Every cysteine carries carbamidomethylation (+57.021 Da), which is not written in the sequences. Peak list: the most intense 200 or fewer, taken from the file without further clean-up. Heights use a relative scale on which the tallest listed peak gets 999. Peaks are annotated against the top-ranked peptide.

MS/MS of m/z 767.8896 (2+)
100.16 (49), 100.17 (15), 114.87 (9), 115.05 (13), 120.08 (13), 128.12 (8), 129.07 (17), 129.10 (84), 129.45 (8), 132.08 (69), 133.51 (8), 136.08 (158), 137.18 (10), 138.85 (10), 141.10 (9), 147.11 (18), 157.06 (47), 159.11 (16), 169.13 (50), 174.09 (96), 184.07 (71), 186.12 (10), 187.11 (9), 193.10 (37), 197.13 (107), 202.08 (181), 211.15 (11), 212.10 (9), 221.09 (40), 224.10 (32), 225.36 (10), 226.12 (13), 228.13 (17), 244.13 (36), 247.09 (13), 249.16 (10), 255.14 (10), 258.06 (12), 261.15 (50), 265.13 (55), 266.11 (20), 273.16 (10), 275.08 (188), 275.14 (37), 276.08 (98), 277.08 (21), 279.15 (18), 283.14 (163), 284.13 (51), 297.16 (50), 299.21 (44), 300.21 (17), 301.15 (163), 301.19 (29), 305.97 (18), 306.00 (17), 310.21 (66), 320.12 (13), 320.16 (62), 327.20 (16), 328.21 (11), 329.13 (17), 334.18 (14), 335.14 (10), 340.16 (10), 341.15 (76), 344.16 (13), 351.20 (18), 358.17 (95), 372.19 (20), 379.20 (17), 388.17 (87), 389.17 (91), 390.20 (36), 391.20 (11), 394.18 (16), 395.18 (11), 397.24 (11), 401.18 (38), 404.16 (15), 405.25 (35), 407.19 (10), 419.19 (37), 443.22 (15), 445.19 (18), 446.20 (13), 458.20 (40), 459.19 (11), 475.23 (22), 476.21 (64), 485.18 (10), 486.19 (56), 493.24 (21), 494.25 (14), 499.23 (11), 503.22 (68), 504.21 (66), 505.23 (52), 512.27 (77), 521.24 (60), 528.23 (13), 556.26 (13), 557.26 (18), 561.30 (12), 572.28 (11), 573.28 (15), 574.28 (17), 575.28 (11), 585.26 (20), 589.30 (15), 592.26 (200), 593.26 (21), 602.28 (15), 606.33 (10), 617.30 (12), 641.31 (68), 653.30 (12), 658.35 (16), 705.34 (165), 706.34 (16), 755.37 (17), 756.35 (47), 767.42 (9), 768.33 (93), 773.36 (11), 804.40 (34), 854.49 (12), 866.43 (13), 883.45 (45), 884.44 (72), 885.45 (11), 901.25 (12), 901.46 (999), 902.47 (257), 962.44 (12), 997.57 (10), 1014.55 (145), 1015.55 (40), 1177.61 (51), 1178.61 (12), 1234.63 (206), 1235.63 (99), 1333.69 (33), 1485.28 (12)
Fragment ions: 147.11 y1 +K, 261.15 y2 +N, 390.20 y3 +E, 505.23 y4 +D, 592.26 y5 +S, 705.34 y6 +I, 804.40 y7 +V, 901.46 y8 +P, 1014.55 y9 +I, 1177.61 y10 +Y, 1234.63 y11 +G, 1333.69 y12 +V, 202.08 b2 +NS, 301.15 b3 +V, 358.17 b4 +G, 521.24 b5 +Y, 129.10 y1-H2O, 244.13 y2-NH3, 372.19 y3-H2O, 883.45 y8-H2O, 884.44 y8-NH3, 658.35 y12-H2O^2, 184.07 b2-H2O, 283.14 b3-H2O, 284.13 b3-NH3, 340.16 b4-H2O, 341.15 b4-NH3, 503.22 b5-H2O, 504.21 b5-NH3, 617.30 b6-NH3, 174.09 a2, 273.16 a3, 493.24 a5, 159.11 internal SV-CO, 169.13 internal PV-CO, 187.11 internal SV, 193.10 internal GY-CO, 197.13 internal PV, 211.15 internal IP, 221.09 internal GY, 310.21 internal IPV, 320.16 internal VGY, 407.19 internal SVGY, 445.19 internal ISDE, 512.27 internal PVISD, 641.31 internal PVISDE, 136.08 imm. Y, 391.20 y3 M+1, 593.26 y5 M+1, 706.34 y6 M+1, 902.47 y8 M+1, 1015.55 y9 M+1, 1178.61 y10 M+1, 1235.63 y11 M+1
Candidate: NSVGYIPVISDENK
How sure: 0.99
Mods: none
Theoretical neutral mass: 1533.7675 Da
Error: -1.8 ppm
Matched intensity: 68%
Bond coverage: 12 of 13
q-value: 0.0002
Observed mass: 1533.765 Da

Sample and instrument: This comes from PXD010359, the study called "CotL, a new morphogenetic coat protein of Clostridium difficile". The sample derives from Clostridioides difficile 630. Experimental condition: strain: 630; material: spores; extract: total spore proteins, urea 8 M. Protein cleavage by trypsin. MS instrument: Q Exactive HF | fragmentation: HCD.